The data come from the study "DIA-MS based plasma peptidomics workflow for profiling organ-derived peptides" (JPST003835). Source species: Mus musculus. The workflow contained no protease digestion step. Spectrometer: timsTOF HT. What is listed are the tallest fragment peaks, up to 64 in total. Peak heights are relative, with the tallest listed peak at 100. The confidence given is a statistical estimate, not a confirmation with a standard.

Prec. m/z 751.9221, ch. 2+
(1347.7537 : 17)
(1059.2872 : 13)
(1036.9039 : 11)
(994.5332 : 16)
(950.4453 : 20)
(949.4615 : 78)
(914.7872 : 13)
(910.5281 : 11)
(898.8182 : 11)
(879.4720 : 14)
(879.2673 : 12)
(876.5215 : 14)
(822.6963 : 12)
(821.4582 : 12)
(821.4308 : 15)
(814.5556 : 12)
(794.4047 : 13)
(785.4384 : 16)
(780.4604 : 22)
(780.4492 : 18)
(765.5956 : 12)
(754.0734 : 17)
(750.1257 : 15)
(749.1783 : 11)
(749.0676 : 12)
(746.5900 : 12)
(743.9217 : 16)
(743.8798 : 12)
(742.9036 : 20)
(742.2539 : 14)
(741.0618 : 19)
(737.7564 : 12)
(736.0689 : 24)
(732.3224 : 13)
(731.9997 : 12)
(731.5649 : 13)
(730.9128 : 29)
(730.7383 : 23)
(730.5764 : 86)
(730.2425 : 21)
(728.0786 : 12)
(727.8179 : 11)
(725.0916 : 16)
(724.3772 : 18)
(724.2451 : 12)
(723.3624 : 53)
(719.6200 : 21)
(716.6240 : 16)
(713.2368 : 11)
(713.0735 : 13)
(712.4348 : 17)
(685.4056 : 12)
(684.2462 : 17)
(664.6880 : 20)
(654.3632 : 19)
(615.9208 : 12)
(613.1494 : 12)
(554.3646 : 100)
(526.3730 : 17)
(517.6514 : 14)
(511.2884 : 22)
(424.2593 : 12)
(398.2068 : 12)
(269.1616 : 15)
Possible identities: {"KALQLPEPDLEIH": "99%"}
Monoisotopic mass: 1501.8140 Da
Mass error: +10.4 ppm
Matched intensity: 30%
From protein: Transmembrane protein 126A (Tmem126a, Q9D8Y1)
Protein's organism: Mus musculus
Residues whose order the peaks leave open: K1-L5, P6-E7, P8-D9
Annotated peaks: 554.3646 is b5, 949.4615 is y8, 723.3624 is y6, 511.2884 is y4, 780.4604 is b7, 742.9036 is p-H2O 2+, 526.3730 is a5, 1347.7537 is b12, 269.1616 is y2, 424.2593 is b4-NH3, 398.2068 is y3